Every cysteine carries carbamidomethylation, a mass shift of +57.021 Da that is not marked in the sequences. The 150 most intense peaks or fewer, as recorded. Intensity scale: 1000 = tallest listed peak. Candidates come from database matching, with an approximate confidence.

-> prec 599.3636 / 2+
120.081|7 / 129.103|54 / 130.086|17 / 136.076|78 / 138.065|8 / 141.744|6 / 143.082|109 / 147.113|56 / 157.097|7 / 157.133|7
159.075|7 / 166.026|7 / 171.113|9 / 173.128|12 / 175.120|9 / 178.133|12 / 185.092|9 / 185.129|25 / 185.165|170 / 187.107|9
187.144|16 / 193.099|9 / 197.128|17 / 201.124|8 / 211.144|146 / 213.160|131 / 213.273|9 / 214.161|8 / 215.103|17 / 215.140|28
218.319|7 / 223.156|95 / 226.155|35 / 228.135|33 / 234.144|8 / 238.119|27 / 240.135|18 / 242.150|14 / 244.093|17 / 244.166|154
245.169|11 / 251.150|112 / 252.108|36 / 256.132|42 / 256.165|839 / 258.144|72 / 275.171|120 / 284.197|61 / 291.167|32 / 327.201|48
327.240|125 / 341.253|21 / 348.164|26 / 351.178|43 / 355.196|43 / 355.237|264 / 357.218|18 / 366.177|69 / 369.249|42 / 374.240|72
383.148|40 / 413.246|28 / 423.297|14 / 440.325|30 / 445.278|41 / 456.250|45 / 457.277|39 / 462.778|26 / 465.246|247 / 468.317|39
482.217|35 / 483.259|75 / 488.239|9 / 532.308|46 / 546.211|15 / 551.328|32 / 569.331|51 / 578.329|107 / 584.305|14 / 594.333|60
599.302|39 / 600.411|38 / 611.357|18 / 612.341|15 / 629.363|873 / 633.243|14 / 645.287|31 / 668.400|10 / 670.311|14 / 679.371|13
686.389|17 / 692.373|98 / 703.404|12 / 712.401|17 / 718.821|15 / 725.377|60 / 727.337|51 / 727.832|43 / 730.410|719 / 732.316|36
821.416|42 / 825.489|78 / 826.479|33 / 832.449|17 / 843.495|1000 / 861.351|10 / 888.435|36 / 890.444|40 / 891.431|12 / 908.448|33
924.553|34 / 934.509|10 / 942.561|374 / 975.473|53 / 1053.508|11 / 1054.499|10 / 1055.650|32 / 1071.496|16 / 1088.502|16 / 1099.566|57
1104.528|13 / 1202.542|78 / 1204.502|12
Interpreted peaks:
m/z 147.113: y1
m/z 275.171: y2
m/z 374.240: y3
m/z 445.278: y4
m/z 532.308: y5
m/z 629.363: y6
m/z 730.410: y7
m/z 843.495: y8
m/z 942.561: y9
m/z 1055.650: y10
m/z 143.082: b2
m/z 256.165: b3
m/z 355.237: b4
m/z 468.317: b5
m/z 129.103: y1-H2O
m/z 130.086: y1-NH3
m/z 258.144: y2-NH3
m/z 611.357: y6-H2O
m/z 612.341: y6-NH3
m/z 712.401: y7-H2O
m/z 825.489: y8-H2O
m/z 413.246: y8-H2O++
m/z 924.553: y9-H2O
m/z 462.778: y9-H2O++
m/z 327.240: a4
m/z 440.325: a5
m/z 157.097: int. PS-CO
m/z 157.133: int. AL-CO
m/z 171.113: int. AV
m/z 185.092: int. PS
m/z 185.129: int. AL
m/z 185.165: int. LV-CO
m/z 187.144: int. LT-CO
m/z 197.128: int. LT-H2O
m/z 213.160: int. LV
m/z 215.140: int. LT
m/z 228.135: int. VQ
m/z 238.119: int. PSA-H2O
m/z 256.132: int. PSA
m/z 284.197: int. ALV
m/z 355.196: int. PSAV
m/z 483.259: int. PSAVQ
m/z 214.161: int. LV iso1
Peptide candidates: {"AALVLTPSAVQK": "very strong, 99%"}
Modifications: none; Molecular formula: C54H96N14O16; Calculated mass: 1196.7129 Da; Error: -0.2 ppm; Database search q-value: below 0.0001; Taxon: Trichoplusia ni; Order taken from the database: none

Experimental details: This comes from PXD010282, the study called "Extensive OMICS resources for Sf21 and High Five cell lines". The study's record names Spodoptera frugiperda and Trichoplusia ni. Peptides were produced with trypsin as the protease. The software merged each recognised isotope cluster into one peak at charge 1.